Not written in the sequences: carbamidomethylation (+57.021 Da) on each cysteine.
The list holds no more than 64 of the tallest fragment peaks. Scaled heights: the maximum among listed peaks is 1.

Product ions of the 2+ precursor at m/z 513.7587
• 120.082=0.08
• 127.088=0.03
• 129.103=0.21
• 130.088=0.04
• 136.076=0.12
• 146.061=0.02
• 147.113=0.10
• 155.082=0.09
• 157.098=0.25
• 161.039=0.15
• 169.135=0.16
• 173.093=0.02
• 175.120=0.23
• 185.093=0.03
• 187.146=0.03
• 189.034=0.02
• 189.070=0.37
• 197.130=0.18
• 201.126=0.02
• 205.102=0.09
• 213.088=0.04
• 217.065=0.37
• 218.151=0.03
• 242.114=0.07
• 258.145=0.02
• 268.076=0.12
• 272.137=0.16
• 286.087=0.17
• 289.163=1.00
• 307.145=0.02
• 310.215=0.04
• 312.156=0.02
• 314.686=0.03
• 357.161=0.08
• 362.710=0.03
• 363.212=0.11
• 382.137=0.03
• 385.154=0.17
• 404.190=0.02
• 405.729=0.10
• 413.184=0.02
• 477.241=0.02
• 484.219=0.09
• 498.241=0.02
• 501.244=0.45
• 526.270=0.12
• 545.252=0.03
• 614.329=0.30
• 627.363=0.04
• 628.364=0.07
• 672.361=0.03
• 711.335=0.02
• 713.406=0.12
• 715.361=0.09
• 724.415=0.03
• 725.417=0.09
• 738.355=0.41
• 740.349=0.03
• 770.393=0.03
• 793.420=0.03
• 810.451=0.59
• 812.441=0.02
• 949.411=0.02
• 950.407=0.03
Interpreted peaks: 175.12 = y1 +R, 289.16 = y2 +N, 404.19 = y3 +D, 501.24 = y4 +P, 614.33 = y5 +L, 810.45 = y7 +PV, 405.73 = y7^2+, 217.07 = b2 +M[+15.9949]S[-18.0106], 413.18 = b4 +PV, 526.27 = b5 +L, 738.36 = b7 +PD, 272.14 = y2-NH3, 484.22 = y4-NH3, 793.42 = y7-NH3, 189.07 = a2, 169.14 = int. PV-CO, 185.09 = int. PD-CO, 197.13 = int. PV, 213.09 = int. PD, 310.22 = int. PVL
Candidates, best first:
  M[+15.9949]S[-18.0106]PVLPDNR: 90%
Molecular formula: C43H71N13O14S; Mass error: +6.3 ppm; Intensity explained: 62%; Backbone bonds with an ion: 6 of 8

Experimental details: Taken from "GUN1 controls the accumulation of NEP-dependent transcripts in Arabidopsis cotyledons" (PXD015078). Sampled organism(s): Arabidopsis thaliana. Experimental condition: strain: Col-0; genotype: wild type; material: seedlings (cotyledons); treatment: lincomycin; time: 6 days after sowing; extract: soluble protein fraction. Protease used: trypsin. MS used: Q Exactive.